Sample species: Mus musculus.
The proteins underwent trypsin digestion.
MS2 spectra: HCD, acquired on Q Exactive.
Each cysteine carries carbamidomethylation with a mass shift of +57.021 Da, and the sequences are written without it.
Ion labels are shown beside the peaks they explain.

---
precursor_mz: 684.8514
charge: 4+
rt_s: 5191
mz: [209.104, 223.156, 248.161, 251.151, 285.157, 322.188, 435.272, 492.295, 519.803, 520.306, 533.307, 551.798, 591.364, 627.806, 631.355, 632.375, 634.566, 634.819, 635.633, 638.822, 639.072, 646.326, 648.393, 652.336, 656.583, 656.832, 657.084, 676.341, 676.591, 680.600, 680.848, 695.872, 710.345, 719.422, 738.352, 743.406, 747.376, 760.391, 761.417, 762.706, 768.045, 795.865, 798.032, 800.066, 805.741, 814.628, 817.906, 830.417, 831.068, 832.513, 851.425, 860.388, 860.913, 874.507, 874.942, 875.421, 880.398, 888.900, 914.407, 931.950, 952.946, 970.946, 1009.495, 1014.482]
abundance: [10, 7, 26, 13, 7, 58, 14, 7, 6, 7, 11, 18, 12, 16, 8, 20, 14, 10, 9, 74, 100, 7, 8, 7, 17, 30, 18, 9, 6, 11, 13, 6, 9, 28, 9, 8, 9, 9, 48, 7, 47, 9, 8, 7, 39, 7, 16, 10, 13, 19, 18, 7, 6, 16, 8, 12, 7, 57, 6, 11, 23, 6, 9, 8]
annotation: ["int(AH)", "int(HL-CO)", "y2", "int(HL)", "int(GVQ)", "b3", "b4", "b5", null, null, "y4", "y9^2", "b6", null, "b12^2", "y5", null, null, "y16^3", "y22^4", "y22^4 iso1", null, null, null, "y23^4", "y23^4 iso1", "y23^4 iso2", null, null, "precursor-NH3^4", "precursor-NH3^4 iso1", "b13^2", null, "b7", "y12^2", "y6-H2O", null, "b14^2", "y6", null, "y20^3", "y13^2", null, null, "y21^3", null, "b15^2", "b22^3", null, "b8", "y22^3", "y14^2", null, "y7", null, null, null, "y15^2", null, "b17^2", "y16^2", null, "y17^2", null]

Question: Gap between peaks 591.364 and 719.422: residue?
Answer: The gap is 128.058, which matches glutamine (Q), residue mass 128.059.

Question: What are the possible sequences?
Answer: LAHLGVQIKGEDEEDNNLEVRETK (0.99)